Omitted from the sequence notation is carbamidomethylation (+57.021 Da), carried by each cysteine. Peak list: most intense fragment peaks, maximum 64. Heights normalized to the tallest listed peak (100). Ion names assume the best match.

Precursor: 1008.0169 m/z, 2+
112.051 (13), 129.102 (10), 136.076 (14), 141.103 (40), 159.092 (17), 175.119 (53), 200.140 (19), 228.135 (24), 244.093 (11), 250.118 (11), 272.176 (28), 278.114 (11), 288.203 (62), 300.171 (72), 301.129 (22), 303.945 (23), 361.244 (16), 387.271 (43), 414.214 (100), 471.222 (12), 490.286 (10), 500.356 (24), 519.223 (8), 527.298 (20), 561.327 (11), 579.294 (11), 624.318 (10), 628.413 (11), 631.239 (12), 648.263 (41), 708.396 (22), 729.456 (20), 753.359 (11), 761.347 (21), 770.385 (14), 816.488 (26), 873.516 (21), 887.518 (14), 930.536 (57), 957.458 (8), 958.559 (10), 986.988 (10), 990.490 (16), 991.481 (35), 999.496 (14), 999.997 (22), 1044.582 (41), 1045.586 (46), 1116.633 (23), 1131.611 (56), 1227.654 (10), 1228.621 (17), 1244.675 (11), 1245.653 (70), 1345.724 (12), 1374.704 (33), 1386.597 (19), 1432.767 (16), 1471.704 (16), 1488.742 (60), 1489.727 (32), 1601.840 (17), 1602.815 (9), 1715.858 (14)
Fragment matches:
| m/z | ion |
|---|---|
| 175.119 | y1 +R |
| 288.203 | y2 +L |
| 387.271 | y3 +V |
| 500.356 | y4 +L |
| 628.413 | y5 +Q |
| 729.456 | y6 +T |
| 816.488 | y7 +S |
| 873.516 | y8 +G |
| 930.536 | y9 +G |
| 1044.582 | y10 +N |
| 1131.611 | y11 +S |
| 1245.653 | y12 +N |
| 1374.704 | y13 +E |
| 1488.742 | y14 +N |
| 1715.858 | y16 +NL |
| 300.171 | b2 +IW |
| 414.214 | b3 +N |
| 527.298 | b4 +L |
| 770.385 | b6 +NE |
| 1227.654 | y12-H2O |
| 1228.621 | y12-NH3 |
| 1471.704 | y14-NH3 |
| 624.318 | b5-NH3 |
| 753.359 | b6-NH3 |
| 272.176 | a2 |
| 200.140 | internal NL-CO |
| 228.135 | internal NL |
| 244.093 | internal NE |
| 301.129 | internal WN |
| 471.222 | internal NLNE |
| 159.092 | Imm-W |
| 1045.586 | y10 M+1 |
Sequences that fit:
1. IWNLNENSNGGSTQLVLR (prob. 0.99)
Formula: C86H139N27O29
Theoretical neutral mass: 2014.0232 Da
Error: -2.0 ppm
Share of listed intensity explained: 66%
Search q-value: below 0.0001
Residues the ladder does not order: I1-W2

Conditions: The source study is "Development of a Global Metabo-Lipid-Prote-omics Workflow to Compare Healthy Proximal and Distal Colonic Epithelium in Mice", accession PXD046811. Sampled organism(s): Mus musculus. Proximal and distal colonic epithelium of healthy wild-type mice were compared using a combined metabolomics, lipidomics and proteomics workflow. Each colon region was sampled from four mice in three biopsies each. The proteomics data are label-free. Sample conditions: genotype: wild type; health: healthy. For digestion, trypsin was used. Mass spectrometer: Q Exactive HF-X. Fragmentation method: HCD.